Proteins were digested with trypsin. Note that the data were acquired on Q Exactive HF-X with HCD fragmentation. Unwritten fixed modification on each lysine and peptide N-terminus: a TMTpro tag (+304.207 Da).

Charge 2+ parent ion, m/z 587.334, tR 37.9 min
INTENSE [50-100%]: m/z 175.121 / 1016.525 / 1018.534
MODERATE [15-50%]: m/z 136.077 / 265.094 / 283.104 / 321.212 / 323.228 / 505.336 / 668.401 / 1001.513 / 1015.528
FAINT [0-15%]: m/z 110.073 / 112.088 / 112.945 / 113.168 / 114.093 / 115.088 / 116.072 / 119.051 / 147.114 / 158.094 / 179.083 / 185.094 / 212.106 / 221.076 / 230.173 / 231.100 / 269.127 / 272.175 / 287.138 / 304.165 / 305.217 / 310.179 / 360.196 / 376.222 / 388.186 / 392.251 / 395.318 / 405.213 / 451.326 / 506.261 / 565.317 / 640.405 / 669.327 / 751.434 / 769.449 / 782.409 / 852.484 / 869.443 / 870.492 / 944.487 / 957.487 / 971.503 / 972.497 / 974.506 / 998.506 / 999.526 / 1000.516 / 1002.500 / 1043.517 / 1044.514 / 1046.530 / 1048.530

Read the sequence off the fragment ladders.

Precursor m/z 587.334, charge 2+, neutral mass 1172.653 Da.

y ladder (C-terminus first), start = water + proton (19.018):
y1 175.121: +156.103 = R
y2 304.165: +129.044 = E
y3 405.213: +101.048 = T
y4 506.261: +101.048 = T
y5 669.327: +163.066 = Y
y6 782.409: +113.082 = L/I
Last y -> MH+ (whole peptide): 391.25 = S with the terminal +304.21

b ladder from the N-terminus, baseline proton = 1.007:
b1 392.251: +391.244 = S with the terminal +304.21
b2 505.336: +113.085 = L/I
b3 668.401: +163.065 = Y
b4 769.449: +101.048 = T
b5 870.492: +101.043 = T
Remainder from the last b ion to MH+ minus water: 285.16 = possibly E + R, or V + W

Peptide: SLYTTER | calculated mass: 1172.636 Da. The ladders do not distinguish L from I.

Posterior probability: 0.99
Assignments:
112.09	Imm-R-NH3
136.08	Imm-Y
158.09	y1-NH3
175.12	y1
287.14	y2-NH3
304.17	y2
305.22	tag ion
388.19	y3-NH3
392.25	b1
405.21	y3
505.34	b2
506.26	y4
640.41	a3
668.40	b3
669.33	y5
751.43	b4-H2O
769.45	b4
782.41	y6
852.48	b5-H2O
870.49	b5